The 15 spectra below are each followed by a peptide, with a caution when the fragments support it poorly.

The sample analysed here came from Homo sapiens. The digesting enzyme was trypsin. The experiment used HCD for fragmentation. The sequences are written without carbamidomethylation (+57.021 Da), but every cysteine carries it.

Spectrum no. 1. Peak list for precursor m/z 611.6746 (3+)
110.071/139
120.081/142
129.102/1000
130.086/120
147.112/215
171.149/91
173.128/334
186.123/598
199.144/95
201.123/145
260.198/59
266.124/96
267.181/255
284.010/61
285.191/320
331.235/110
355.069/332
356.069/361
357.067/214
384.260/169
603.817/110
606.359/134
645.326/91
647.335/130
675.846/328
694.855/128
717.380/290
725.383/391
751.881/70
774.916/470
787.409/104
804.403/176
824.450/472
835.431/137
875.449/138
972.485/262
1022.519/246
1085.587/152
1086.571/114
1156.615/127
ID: GKVVVGHALHNDFQALK 0.99
Mods: none; Backbone bonds with an ion: 13 of 16; Source protein: Apoptosis-enhancing nuclease (AEN, Q8WTP8); Precursor neutral mass: 1832.002 Da; Stretches of unproven order: G1-K2, N11-D12, F13-Q14
Matched peaks: y(1) = 147.112, y(2) = 260.198, y(3) = 331.235, y(5) = 606.359, y(7) = 835.431, y(8) = 972.485, y(9) = 1085.587, y(10) = 1156.615, y(11)++ = 647.335, y(12)++ = 675.846, y(13)++ = 725.383, y(14)++ = 774.916, y(15)++ = 824.450, b(2) = 186.123, b(3) = 285.191, b(4) = 384.260, b(15)++ = 787.409, y(1)-H2O = 129.102, y(1)-NH3 = 130.086, b(3)-H2O = 267.181, int VV-CO = 171.149, int VV = 199.144, int GHA = 266.124, immonium H = 110.071, immonium F = 120.081

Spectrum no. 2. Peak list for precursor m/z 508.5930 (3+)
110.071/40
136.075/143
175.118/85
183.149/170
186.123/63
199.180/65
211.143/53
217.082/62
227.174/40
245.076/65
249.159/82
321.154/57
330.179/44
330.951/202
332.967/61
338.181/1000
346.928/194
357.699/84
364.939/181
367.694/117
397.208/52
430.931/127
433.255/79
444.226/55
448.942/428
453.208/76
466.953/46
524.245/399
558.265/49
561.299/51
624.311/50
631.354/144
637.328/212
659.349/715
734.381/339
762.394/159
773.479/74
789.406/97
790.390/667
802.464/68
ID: YIRPEMPIADYR 0.99
Mods: none; Backbone bonds with an ion: 9 of 11; Source protein: Apoptosis-enhancing nuclease (AEN, Q8WTP8); Precursor neutral mass: 1522.757 Da; Stretches of unproven order: Y1-I2, P4-E5
Matched peaks: y(1) = 175.118, y(2) = 338.181, y(3) = 453.208, y(4) = 524.245, y(5) = 637.328, y(6) = 734.381, y(6)++ = 367.694, y(10)++ = 624.311, b(3) = 433.255, b(5) = 659.349, b(5)++ = 330.179, b(6) = 790.390, b(7)++ = 444.226, y(2)-NH3 = 321.154, a(2) = 249.159, a(5) = 631.354, a(6) = 762.394, int PI-CO = 183.149, int PI = 211.143, int PIAD = 397.208, immonium Y = 136.075

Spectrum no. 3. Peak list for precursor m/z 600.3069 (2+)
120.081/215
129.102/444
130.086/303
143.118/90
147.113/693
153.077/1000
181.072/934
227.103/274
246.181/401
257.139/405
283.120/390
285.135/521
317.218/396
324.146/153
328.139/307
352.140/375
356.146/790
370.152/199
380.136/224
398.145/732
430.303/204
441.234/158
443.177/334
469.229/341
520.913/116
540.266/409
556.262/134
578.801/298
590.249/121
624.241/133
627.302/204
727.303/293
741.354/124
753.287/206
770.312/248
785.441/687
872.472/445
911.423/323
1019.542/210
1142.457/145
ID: [Carbamyl]-HFSPEEIAVK 0.99
Mods: carbamylation on the N-terminus; Backbone bonds with an ion: 7 of 9; Source protein: Heat shock protein beta-6 (HSPB6, O14558); Precursor neutral mass: 1198.599 Da; Stretches of unproven order: P4-E6
Matched peaks: y(1) = 147.113, y(2) = 246.181, y(3) = 317.218, y(4) = 430.303, y(7) = 785.441, y(8) = 872.472, y(9) = 1019.542, b(1) = 181.072, b(2) = 328.139, b(6) = 770.312, y(1)-H2O = 129.102, y(1)-NH3 = 130.086, a(1) = 153.077, int PE = 227.103, int PEE = 356.146, int SPEE = 443.177, int PEEI = 469.229, int PEEIA = 540.266, immonium F = 120.081

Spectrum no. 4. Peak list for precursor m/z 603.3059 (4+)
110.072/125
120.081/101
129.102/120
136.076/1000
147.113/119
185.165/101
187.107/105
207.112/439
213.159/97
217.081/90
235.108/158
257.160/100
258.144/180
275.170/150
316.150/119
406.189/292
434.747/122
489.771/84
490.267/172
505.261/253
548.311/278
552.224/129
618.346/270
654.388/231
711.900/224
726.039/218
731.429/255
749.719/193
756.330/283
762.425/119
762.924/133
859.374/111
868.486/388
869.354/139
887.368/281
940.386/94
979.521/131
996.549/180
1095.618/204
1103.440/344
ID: YAYRDSMTDVIVQHLITEQK 0.99
Mods: none; Backbone bonds with an ion: 14 of 19; Source protein: Intraflagellar transport protein 122 homolog (IFT122, Q9HBG6); Precursor neutral mass: 2409.194 Da; Stretches of unproven order: Y3-S6, V10-I11, T17-E18
Matched peaks: y(1) = 147.113, y(2) = 275.170, y(4) = 505.261, y(5) = 618.346, y(6) = 731.429, y(7) = 868.486, y(7)++ = 434.747, y(8) = 996.549, y(9) = 1095.618, y(9)++ = 548.311, y(11)++ = 654.388, y(12)++ = 711.900, y(13)++ = 762.425, y(18)+++ = 726.039, y(19)+++ = 749.719, b(2) = 235.108, b(6) = 756.330, b(7) = 887.368, b(9) = 1103.440, b(9)++ = 552.224, y(1)-H2O = 129.102, y(2)-H2O = 257.160, y(2)-NH3 = 258.144, y(8)-NH3 = 979.521, y(8)-H2O++ = 489.771, y(8)-NH3++ = 490.267, b(7)-H2O = 869.354, a(2) = 207.112, a(7) = 859.374, int VI-CO = 185.165, int VI = 213.159, int TD = 217.081, int TDV = 316.150, immonium H = 110.072, immonium Y = 136.076, y(13)++ isotope = 762.924

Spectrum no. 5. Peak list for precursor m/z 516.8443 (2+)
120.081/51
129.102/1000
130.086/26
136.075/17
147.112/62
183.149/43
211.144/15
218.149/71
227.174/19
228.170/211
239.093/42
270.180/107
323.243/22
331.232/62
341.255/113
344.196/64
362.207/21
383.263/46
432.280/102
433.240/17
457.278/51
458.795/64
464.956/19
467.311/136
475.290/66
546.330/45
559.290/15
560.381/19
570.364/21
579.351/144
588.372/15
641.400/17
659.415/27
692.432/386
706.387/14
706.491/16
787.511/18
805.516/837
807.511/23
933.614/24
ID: VKILFTLAK 0.99
Mods: none; Backbone bonds with an ion: 8 of 8; Source protein: Intraflagellar transport protein 122 homolog (IFT122, Q9HBG6); Precursor neutral mass: 1031.674 Da; Stretches of unproven order: none
Matched peaks: y(1) = 147.112, y(2) = 218.149, y(3) = 331.232, y(4) = 432.280, y(5) = 579.351, y(6) = 692.432, y(7) = 805.516, y(8) = 933.614, y(8)++ = 467.311, b(2) = 228.170, b(3) = 341.255, y(1)-H2O = 129.102, y(1)-NH3 = 130.086, y(7)-H2O = 787.511, y(8)-NH3++ = 458.795, b(2)-NH3 = 211.144, b(3)-H2O = 323.243, int IL = 227.174, int LFT-H2O = 344.196, int LFT = 362.207, int ILFT = 475.290, immonium F = 120.081

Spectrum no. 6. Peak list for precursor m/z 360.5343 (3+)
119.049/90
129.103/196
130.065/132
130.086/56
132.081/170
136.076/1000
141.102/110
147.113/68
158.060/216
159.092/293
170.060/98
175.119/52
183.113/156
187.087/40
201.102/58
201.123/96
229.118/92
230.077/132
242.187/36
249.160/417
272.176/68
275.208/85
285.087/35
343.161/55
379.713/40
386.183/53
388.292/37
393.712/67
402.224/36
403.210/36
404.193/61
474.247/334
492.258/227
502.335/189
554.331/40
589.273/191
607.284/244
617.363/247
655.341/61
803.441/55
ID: YLWN[Deamidated]NIKK 0.98
Mods: deamidation on N4; Backbone bonds with an ion: 6 of 7; Source protein: Calpain small subunit 2 (CAPNS2, Q96L46); Precursor neutral mass: 1078.581 Da; Stretches of unproven order: Y1-L2
Matched peaks: y(1) = 147.113, y(2) = 275.208, y(3) = 388.292, y(4) = 502.335, y(5) = 617.363, y(6) = 803.441, y(6)++ = 402.224, y(1)-H2O = 129.103, y(1)-NH3 = 130.086, y(6)-NH3++ = 393.712, a(2) = 249.160, int N[Deamidated]N = 230.077, int IK = 242.187, int N[Deamidated]NI = 343.161, immonium Y = 136.076, immonium W = 159.092

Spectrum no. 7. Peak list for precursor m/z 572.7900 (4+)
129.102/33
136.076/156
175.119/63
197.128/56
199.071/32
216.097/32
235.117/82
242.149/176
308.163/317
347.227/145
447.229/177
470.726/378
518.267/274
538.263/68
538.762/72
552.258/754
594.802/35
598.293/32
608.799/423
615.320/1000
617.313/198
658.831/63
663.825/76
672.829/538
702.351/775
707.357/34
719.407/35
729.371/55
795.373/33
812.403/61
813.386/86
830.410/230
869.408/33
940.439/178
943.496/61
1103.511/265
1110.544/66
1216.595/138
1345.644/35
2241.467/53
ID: PHSRPYMAYLQIQSPAGQSR isolated at M+1 0.90
Mods: none; Backbone bonds with an ion: 12 of 19; Source protein: Cathepsin G (CTSG, P08311); Precursor neutral mass: 2287.131 Da (M+1 peak); Stretches of unproven order: P1-H2, S3-M7, G17-S19
Matched peaks: y(1) = 175.119, y(4) = 447.229, y(5) = 518.267, y(6) = 615.320, y(6)++ = 308.163, y(7) = 702.351, y(8) = 830.410, y(9) = 943.496, b(2) = 235.117, b(7) = 869.408, b(8) = 940.439, b(8)++ = 470.726, b(9) = 1103.511, b(9)++ = 552.258, b(10) = 1216.595, b(10)++ = 608.799, b(11)++ = 672.829, b(12)++ = 729.371, y(6)-NH3 = 598.293, y(8)-H2O = 812.403, y(8)-NH3 = 813.386, b(11)-H2O++ = 663.825, int QS = 216.097, int LQ = 242.149, immonium Y = 136.076

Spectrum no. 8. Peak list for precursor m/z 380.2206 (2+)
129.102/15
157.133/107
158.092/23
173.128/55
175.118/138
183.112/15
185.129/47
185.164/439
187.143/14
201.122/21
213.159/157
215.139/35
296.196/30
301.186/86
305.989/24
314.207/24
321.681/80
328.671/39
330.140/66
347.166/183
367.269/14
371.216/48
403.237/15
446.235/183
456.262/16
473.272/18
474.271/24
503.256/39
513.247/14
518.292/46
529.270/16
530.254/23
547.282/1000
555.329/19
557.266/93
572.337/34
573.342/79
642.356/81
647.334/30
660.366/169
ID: VLTVGDR 0.99
Mods: none; Backbone bonds with an ion: 5 of 6; Source protein: TATA box-binding protein-associated factor RNA polymerase I subunit C (TAF1C, Q15572); Precursor neutral mass: 758.427 Da; Stretches of unproven order: G5-D6
Matched peaks: y(1) = 175.118, y(3) = 347.166, y(4) = 446.235, y(5) = 547.282, y(6) = 660.366, b(2) = 213.159, b(3) = 314.207, y(1)-NH3 = 158.092, y(3)-NH3 = 330.140, y(5)-H2O = 529.270, y(5)-NH3 = 530.254, y(6)-H2O = 642.356, y(6)-H2O++ = 321.681, b(3)-H2O = 296.196, a(2) = 185.164, precursor-H2O++ = 371.216, int TV-CO = 173.128, int TV-H2O = 183.112, int LT-CO = 187.143, int TV = 201.122, int LT = 215.139

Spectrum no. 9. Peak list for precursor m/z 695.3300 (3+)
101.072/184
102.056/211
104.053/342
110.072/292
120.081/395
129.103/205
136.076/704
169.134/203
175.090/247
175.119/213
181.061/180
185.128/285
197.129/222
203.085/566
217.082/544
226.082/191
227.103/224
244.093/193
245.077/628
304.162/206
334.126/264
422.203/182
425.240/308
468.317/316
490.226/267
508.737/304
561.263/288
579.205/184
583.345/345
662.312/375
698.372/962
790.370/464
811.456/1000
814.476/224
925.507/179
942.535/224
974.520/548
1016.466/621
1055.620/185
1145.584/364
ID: ENPVLDVVSN[Deamidated]PEQTAGEER 0.85 or something unlisted 0.15
Mods: deamidation on N10; Backbone bonds with an ion: 8 of 18; Source protein: TP53-binding protein 1 (TP53BP1, Q12888); Precursor neutral mass: 2082.968 Da; Stretches of unproven order: E1-N2, P3-N10, P11-E12, G16-E17
Matched peaks: y(1) = 175.119, y(2) = 304.162, y(4) = 490.226, y(5) = 561.263, y(6) = 662.312, y(7) = 790.370, y(9) = 1016.466, y(9)++ = 508.737, b(2) = 244.093, b(2)-H2O = 226.082, b(4)-H2O = 422.203, a(1) = 102.056, int PVLD = 425.240, immonium Q = 101.072

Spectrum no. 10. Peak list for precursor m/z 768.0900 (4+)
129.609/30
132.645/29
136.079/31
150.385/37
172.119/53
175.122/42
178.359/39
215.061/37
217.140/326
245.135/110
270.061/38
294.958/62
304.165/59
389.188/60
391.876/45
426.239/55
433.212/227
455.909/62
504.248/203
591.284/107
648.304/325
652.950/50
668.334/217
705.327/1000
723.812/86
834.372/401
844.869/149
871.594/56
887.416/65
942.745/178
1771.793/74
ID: MLPSLQESMDGDEKELESSEEGGSAEER 0.90
Mods: none; Backbone bonds with an ion: 9 of 27; Source protein: Protein Njmu-R1 (C17orf75, Q9HAS0); Precursor neutral mass: 3068.331 Da; Stretches of unproven order: M1-L2, P3-E20
Matched peaks: y(1) = 175.122, y(2) = 304.165, y(3) = 433.212, y(4) = 504.248, y(5) = 591.284, y(6) = 648.304, y(7) = 705.327, y(8) = 834.372, b(2) = 245.135, a(2) = 217.140, int PSLQ = 426.239

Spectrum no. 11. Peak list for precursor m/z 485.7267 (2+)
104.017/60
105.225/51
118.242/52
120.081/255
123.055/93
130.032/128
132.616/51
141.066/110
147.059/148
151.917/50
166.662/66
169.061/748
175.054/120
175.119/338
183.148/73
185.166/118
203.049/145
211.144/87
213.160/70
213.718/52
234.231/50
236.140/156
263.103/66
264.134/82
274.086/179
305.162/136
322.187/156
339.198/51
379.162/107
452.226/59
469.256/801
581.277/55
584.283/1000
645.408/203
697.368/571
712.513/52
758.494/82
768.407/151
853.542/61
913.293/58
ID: [Acetyl]-CALDFFR 0.99
Mods: acetylation on the N-terminus; Backbone bonds with an ion: 6 of 6; Source protein: NADH dehydrogenase [ubiquinone] 1 alpha subcomplex subunit 8 (NDUFA8, P51970); Precursor neutral mass: 969.439 Da; Stretches of unproven order: none
Matched peaks: y(1) = 175.119, y(2) = 322.187, y(3) = 469.256, y(4) = 584.283, y(5) = 697.368, y(6) = 768.407, b(1) = 203.049, b(2) = 274.086, y(2)-NH3 = 305.162, y(3)-NH3 = 452.226, a(1) = 175.054, int DF = 263.103, immonium F = 120.081

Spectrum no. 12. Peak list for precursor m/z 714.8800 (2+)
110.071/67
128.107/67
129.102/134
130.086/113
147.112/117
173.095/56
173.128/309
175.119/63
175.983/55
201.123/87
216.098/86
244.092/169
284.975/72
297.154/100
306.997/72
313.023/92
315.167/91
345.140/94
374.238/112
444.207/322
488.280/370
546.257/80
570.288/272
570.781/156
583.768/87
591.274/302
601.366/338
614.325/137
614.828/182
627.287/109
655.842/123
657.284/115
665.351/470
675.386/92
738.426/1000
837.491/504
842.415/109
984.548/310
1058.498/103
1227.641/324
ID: VTNEFVHINNLK isolated at M+1 0.90
Mods: none; Backbone bonds with an ion: 9 of 11; Source protein: Serine/threonine-protein phosphatase 6 catalytic subunit (PPP6C, O00743); Precursor neutral mass: 1427.745 Da (M+1 peak); Stretches of unproven order: V1-T2, N10-L11
Matched peaks: y(1) = 147.112, y(3) = 374.238, y(4) = 488.280, y(5) = 601.366, y(6) = 738.426, y(7) = 837.491, y(10) = 1227.641, y(10)++ = 614.325, b(2) = 201.123, b(3) = 315.167, b(4) = 444.207, b(5) = 591.274, y(1)-H2O = 129.102, y(1)-NH3 = 130.086, y(11)-H2O++ = 655.842, b(3)-H2O = 297.154, a(2) = 173.128, int TN = 216.098, int NE = 244.092, int TNE = 345.140, immonium H = 110.071, y(10)++ isotope = 614.828

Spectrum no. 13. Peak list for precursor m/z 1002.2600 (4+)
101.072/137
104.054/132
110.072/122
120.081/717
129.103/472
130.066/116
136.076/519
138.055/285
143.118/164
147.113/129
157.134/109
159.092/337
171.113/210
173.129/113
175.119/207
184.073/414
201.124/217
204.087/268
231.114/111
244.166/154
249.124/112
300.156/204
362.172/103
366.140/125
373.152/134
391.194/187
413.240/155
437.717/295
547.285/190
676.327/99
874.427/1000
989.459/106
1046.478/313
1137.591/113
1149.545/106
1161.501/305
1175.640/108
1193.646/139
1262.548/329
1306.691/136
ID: GIEILNQVQESLPELSNHASILIMLTDGDPTEGVTDR isolated at M+1 0.80 or GIEILNQVQESLPELSN[Deamidated]HASILIMLTDGDPTEGVTDR 0.05 or something unlisted 0.15
Source protein: Inter-alpha-trypsin inhibitor heavy chain H1 (ITIH1, P19827); Precursor neutral mass: 4005.011 Da (M+1 peak)
Matched peaks (best match): y(1) = 175.119, y(3) = 391.194, y(5) = 547.285, y(6) = 676.327, y(8) = 874.427, y(8)++ = 437.717, y(9) = 989.459, y(10) = 1046.478, y(11) = 1161.501, y(12) = 1262.548, b(2) = 171.113, b(3) = 300.156, b(4) = 413.240, b(22)++ = 1193.646, b(12)-H2O = 1306.691, a(2) = 143.118, int SL-CO = 173.129, int SL = 201.124, immonium Q = 101.072, immonium M = 104.054, immonium H = 110.072

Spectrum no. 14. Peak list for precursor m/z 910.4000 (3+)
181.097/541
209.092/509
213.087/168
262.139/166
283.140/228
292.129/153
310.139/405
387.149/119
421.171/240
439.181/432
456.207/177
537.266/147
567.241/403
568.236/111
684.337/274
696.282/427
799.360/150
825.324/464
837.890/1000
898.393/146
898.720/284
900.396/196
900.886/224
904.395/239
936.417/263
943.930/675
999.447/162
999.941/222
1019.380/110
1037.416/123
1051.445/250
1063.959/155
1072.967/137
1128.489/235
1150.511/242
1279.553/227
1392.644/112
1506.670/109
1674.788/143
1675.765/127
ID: [Acetyl]-SPTEQEEPDPANLEVDHDFFQDK 0.99
Mods: acetylation on the N-terminus; Backbone bonds with an ion: 13 of 22; Source protein: FAD-dependent oxidoreductase domain-containing protein 1 (FOXRED1, Q96CU9); Precursor neutral mass: 2728.178 Da; Stretches of unproven order: S1-Q5, P8-D9, P10-A11, F20-Q21, D22-K23
Matched peaks: y(2) = 262.139, y(4) = 537.266, y(5) = 684.337, y(6) = 799.360, y(7) = 936.417, y(8) = 1051.445, y(9) = 1150.511, y(10) = 1279.553, y(11) = 1392.644, y(12) = 1506.670, y(14)++ = 837.890, y(16)++ = 943.930, y(18)++ = 1072.967, y(17)-H2O++ = 999.447, y(17)-NH3++ = 999.941, y(18)-H2O++ = 1063.959, y(19)-NH3++ = 1128.489, b(2)-H2O = 209.092, b(3)-H2O = 310.139, b(4)-H2O = 439.181, b(5)-H2O = 567.241, b(6)-H2O = 696.282, b(7)-H2O = 825.324, precursor-H2O+++ = 904.395, int PD = 213.087, int PAN = 283.140, int EQE = 387.149, int PTEQ = 456.207

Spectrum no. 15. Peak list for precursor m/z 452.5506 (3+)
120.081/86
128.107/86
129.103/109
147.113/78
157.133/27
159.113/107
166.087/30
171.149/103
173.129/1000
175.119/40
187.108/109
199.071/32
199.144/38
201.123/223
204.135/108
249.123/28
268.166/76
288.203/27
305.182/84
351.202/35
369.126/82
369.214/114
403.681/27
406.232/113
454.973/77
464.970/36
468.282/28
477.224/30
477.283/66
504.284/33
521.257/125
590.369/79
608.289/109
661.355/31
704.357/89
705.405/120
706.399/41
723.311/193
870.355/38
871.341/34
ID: SIVSVM[Oxidation]DSDTTGK 0.99
Mods: oxidation on M6; Backbone bonds with an ion: 9 of 12; Source protein: Calpain small subunit 2 (CAPNS2, Q96L46); Precursor neutral mass: 1354.630 Da; Stretches of unproven order: S1-I2, V3-V5
Matched peaks: y(1) = 147.113, y(2) = 204.135, y(3) = 305.182, y(4) = 406.232, y(5) = 521.257, y(6) = 608.289, y(7) = 723.311, y(8) = 870.355, b(2) = 201.123, y(1)-H2O = 129.103, y(2)-NH3 = 187.108, b(4)-H2O = 369.214, b(5)-H2O = 468.282, a(2) = 173.129